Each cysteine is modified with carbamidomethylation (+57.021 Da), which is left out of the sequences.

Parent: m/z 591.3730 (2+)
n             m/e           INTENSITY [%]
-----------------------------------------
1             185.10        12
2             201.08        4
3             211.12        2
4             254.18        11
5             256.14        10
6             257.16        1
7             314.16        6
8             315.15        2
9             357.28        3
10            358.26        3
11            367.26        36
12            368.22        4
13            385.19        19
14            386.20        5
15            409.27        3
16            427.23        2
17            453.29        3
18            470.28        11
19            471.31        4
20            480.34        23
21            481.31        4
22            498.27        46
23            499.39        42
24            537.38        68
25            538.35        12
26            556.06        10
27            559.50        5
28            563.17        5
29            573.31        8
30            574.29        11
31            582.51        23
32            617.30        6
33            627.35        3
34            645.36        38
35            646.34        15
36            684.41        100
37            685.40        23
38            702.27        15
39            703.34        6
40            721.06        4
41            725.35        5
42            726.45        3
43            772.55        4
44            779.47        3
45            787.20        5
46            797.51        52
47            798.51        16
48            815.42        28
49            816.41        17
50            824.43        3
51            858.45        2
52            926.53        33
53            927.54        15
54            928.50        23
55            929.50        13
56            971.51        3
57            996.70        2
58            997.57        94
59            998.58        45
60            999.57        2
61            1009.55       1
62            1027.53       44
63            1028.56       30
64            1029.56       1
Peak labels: {"254.18": "y2 +VK[Label:13C(6)15N(2)]", "367.26": "y3 +L", "480.34": "y4 +L", "537.38": "y5 +G", "684.41": "y6 +F", "797.51": "y7 +L", "926.53": "y8 +E", "997.57": "y9 +A", "556.06": "y10 2+ +L", "185.10": "b2 +AL", "256.14": "b3 +A", "385.19": "b4 +E", "498.27": "b5 +L", "645.36": "b6 +F", "702.27": "b7 +G", "815.42": "b8 +L", "928.50": "b9 +L", "1027.53": "b10 +V", "779.47": "y7-H2O", "627.35": "b6-H2O", "1009.55": "b10-H2O", "357.28": "a4", "470.28": "a5", "617.30": "a6", "582.51": "precursor-H2O 2+", "368.22": "y3 M+1", "386.20": "b4 M+1", "481.31": "y4 M+1", "538.35": "y5 M+1", "646.34": "b6 M+1", "685.40": "y6 M+1", "703.34": "b7 M+1", "798.51": "y7 M+1", "816.41": "b8 M+1", "927.54": "y8 M+1", "929.50": "b9 M+1", "998.58": "y9 M+1", "1028.56": "b10 M+1"}
Peptide: ALAELFGLLVK[Label:13C(6)15N(2)] 0.99
PTMs: a heavy SILAC label on K11; Theoretical neutral mass: 1180.7311 Da; Explained intensity: 87%; Cleavages seen: 10 of 10; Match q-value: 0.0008; Source protein: E3 ubiquitin-protein ligase HUWE1 (HUWE1, Q7Z6Z7); Precursor neutral mass: 1180.731 Da; Order not shown by the fragments: none

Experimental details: Sample: Homo sapiens. Conditions of this sample: strain: 293T; material: cell lysate; extract: streptavidin affinity purification. Digest: trypsin. Data acquired on LTQ Orbitrap Velos. Fragment tolerance: 0.5 m/z.